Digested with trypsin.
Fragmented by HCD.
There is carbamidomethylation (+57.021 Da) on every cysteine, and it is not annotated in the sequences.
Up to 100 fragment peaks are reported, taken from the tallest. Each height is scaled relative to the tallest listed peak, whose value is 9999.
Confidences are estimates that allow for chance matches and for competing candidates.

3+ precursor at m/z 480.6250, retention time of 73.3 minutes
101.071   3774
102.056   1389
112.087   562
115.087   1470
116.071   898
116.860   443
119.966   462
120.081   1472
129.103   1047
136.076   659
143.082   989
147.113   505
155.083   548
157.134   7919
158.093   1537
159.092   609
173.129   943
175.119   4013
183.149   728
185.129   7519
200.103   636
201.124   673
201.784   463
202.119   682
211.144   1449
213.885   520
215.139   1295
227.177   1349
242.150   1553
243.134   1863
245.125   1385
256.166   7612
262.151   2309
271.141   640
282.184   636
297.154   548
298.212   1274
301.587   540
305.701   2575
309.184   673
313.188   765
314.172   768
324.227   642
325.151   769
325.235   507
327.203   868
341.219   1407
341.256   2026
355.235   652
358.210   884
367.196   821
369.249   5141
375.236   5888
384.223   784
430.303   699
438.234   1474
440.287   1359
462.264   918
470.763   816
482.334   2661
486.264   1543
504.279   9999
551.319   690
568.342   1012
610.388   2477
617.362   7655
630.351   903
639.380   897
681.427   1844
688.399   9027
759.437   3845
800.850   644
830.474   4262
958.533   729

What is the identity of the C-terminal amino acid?
Arginine, i.e. R.

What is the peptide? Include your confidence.
LAALLQAAALELSR
Assignment confidence: 99%

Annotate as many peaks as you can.
imm Q 101.071; imm E 102.056; imm R-NH3 112.087; int. AA-CO 115.087; int. AA 143.082; a2 157.134; y1-NH3 158.093; int. LS-CO 173.129; y1 175.119; b2 185.129; int. QA 200.103; int. LS 201.124; int. LE-CO 215.139; int. LL 227.177; int. LQ 242.150; int. LE 243.134; y2-NH3 245.125; b3 256.166; y2 262.151; int. QAA 271.141; int. ALL 298.212; y5(2+) 309.184; int. LQA 313.188; int. ALE 314.172; int. AAAL 327.203; a4 341.256; int. LLQ 355.235; y3-NH3 358.210; b4 369.249; y3 375.236; int. LQAA 384.223; y9-H2O(2+) 470.763; b5 482.334; y4-H2O 486.264; y4 504.279; b6 610.388; y5 617.362; b7 681.427; y6 688.399; y7 759.437; y8 830.474; y9 958.533

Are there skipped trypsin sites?
Missed cleavages: none.

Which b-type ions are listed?
b2, b3, b4, b5, b6 and b7.